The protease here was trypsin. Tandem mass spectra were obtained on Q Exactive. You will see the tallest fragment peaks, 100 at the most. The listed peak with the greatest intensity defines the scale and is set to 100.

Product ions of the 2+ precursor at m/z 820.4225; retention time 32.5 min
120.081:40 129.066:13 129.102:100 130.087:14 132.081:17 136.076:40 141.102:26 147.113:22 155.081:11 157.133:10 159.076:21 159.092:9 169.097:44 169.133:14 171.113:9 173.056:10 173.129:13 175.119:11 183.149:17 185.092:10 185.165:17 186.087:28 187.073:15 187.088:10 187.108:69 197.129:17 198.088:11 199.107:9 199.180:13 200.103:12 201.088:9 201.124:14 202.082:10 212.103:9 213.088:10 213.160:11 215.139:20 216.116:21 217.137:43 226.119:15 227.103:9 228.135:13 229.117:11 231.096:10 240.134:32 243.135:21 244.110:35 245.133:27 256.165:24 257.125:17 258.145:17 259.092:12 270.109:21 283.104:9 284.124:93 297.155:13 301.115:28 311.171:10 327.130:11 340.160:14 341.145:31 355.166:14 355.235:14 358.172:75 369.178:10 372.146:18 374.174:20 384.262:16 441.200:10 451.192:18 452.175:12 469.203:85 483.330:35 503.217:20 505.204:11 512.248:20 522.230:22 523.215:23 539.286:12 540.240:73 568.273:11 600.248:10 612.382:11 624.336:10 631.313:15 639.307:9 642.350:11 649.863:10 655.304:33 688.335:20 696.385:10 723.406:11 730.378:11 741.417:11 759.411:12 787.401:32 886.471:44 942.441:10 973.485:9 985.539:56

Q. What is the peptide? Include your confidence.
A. MLEEKGVVVPADGQAP, confident, 99%

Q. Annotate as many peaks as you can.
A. 169.10 (y2-H2O), 187.11 (y2), 217.14 (a2), 245.13 (b2), 256.17 (GVV internal), 257.13 (GQA internal), 284.12 (PAD internal), 297.16 (y3-H2O), 301.12 (DGQ internal), 341.15 (PADG internal), 355.24 (GVVV internal), 374.17 (b3), 384.26 (KGVV internal), 469.20 (y5-H2O), 503.22 (b4), 540.24 (y6-H2O), 631.31 (b5), 655.30 (y7), 688.34 (b6), 759.41 (a7), 787.40 (b7), 886.47 (b8), 985.54 (b9)

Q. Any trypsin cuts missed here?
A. Yes; the enzyme missed 1, after K5.

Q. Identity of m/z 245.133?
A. For m/z 245.133, the assignment is b2: the first 2 residues (ML), charge 1+.

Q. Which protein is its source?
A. Monothiol glutaredoxin-5, mitochondrial (AA0117_g10493, A0A177DGK5, Alternaria alternata), residues 139 to 154.

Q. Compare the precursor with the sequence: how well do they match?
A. The error is +1.1 ppm relative to the theoretical m/z of 820.4216.